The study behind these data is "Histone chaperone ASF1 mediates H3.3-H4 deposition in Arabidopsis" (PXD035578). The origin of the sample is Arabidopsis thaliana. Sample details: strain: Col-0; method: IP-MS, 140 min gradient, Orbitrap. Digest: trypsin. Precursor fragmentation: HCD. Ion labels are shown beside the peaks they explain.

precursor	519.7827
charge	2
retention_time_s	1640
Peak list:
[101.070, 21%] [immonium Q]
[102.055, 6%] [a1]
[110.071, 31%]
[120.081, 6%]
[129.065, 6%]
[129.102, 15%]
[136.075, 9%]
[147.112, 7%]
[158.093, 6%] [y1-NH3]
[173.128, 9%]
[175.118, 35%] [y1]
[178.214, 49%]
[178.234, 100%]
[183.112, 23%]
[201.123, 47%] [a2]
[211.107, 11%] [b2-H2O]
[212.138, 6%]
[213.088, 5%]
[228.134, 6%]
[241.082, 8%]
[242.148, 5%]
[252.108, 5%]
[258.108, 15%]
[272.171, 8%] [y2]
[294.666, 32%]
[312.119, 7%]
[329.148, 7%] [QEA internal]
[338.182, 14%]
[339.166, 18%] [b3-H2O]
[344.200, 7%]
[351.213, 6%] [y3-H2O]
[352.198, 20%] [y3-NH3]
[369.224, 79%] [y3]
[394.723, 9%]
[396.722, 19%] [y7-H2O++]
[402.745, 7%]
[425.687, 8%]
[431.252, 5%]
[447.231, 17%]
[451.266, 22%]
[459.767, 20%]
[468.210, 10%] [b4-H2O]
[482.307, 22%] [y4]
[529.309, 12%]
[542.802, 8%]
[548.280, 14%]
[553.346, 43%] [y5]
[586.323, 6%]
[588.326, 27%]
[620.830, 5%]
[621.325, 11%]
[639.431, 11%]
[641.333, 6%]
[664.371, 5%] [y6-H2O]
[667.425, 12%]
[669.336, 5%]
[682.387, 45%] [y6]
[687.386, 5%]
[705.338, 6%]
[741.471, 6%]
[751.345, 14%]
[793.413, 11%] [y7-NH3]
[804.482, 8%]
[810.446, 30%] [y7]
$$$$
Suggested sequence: EVQEALPPR
Chance of being right: 0.99
Modified residues: none
Elemental formula: C45H75N13O15
Bond coverage: 7 of 8
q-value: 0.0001
Precursor neutral mass: 1037.551 Da
Stretches of unproven order: E1-V2